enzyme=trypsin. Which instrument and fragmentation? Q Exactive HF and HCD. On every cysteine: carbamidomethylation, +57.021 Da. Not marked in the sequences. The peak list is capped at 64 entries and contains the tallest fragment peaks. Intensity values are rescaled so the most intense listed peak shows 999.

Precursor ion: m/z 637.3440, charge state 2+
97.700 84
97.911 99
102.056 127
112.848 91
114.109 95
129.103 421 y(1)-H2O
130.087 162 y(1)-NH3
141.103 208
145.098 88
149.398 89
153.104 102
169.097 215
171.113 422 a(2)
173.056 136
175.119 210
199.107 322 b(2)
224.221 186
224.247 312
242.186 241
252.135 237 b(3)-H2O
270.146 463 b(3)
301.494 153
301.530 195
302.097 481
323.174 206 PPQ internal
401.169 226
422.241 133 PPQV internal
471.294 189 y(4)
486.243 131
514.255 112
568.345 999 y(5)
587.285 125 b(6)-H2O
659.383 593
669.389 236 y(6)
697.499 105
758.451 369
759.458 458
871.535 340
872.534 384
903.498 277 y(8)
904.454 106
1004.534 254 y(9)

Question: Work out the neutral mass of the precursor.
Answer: First m/z − 1.00728, then × 2: 1272.673 Da.

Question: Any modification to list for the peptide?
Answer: No reportable modification.

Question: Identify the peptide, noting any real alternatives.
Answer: TPATSFTPPQVK
Estimated confidence: very strong

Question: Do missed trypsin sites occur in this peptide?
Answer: None were missed.